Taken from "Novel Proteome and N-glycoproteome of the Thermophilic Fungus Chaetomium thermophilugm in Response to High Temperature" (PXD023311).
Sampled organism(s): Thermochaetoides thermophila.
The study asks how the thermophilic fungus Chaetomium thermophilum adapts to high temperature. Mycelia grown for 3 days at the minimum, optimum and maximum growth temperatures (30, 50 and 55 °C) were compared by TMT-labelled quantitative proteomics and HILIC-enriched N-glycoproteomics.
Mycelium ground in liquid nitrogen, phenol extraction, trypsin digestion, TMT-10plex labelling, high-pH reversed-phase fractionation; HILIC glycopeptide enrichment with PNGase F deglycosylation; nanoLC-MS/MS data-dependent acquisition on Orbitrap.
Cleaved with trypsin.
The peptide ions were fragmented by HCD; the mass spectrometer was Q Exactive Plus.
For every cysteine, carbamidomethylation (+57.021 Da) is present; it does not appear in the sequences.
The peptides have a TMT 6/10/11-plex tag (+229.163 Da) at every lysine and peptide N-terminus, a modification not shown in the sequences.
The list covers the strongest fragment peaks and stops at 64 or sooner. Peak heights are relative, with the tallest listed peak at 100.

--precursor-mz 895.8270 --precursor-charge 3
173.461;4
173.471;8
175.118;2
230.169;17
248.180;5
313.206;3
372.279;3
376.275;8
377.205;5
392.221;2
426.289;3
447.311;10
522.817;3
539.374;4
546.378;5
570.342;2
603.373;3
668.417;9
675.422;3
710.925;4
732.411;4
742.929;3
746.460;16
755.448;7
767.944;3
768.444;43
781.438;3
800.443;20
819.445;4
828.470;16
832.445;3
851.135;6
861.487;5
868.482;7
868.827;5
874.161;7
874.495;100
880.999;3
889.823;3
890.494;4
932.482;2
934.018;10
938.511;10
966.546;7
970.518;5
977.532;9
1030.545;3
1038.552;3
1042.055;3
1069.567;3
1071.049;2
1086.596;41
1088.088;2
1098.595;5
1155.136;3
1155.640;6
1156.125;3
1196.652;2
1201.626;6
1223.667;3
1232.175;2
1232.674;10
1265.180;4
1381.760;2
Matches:
  M(ox)LLESPNPKDPQDAEVAK [0.99]
Chemical formula: C109[13C]12H200N25[15N]3O37S | Theoretical neutral mass: 2684.4664 Da | Mass error: -2.7 ppm | Cleavages seen: 14 of 17 | Protein: Ubiquitin-conjugating enzyme E2 2 (CTHT_0068810, G0SH59) | Protein's organism: Chaetomium thermophilum
Assigned peaks: 874.495 (precursor-CH4SO+++), 1086.596 (y8+), 800.443 (b10++), 230.169 (cleaved tag), 828.470 (y11++), 746.460 (y5+), 447.311 (y2+), 934.018 (y13++), 668.417 (b4-CH4SO+), 977.532 (y14++), 376.275 (y1+), 755.448 (b5-CH4SO+), 966.546 (b7-CH4SO+), 1201.626 (y9+), 1155.640 (y17++ iso1), 861.487 (y6+), 546.378 (y3+), 970.518 (b13++), 377.205 (b1+), 1098.595 (y16++), 732.411 (b4+), 539.374 (b3-CH4SO+), 819.445 (b5+), 675.422 (y4+), 426.289 (b2-CH4SO+), 1042.055 (y15++), 889.823 (precursor-H2O+++), 781.438 (int(PNPKD)), 742.929 (b9++), 1155.136 (y17++), 603.373 (b3+), 1030.545 (b7+), 1069.567 (y8-NH3+), 570.342 (int(PKD))